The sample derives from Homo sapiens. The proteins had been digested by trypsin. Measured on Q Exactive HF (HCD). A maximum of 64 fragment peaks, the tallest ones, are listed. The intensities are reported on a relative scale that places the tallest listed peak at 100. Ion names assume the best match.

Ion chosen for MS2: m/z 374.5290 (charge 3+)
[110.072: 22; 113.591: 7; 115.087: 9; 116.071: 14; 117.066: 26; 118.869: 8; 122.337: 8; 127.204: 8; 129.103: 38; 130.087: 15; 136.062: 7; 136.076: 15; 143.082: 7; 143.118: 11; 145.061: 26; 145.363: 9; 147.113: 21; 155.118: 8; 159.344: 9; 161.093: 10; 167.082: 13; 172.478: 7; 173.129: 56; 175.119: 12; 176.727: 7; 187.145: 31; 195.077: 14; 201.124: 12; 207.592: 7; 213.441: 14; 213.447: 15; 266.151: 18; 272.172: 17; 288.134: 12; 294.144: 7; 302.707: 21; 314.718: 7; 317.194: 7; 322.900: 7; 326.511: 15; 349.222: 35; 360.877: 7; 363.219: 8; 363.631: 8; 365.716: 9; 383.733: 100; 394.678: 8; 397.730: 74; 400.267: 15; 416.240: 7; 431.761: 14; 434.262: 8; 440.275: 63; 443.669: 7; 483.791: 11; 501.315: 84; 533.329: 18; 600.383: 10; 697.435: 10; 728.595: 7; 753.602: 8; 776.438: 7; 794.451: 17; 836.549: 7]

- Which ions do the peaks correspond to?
  117.066 a2, 145.061 b2, 175.119 y1, 272.172 y2, 326.511 y8(3+), 349.222 y6(2+), 383.733 y7-H3PO4(2+), 400.267 y3, 440.275 y8-H3PO4(2+), 483.791 y9-H3PO4(2+), 501.315 y4, 600.383 y5, 697.435 y6

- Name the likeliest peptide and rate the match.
  GSLS[Phospho]PVTKPR, 0.99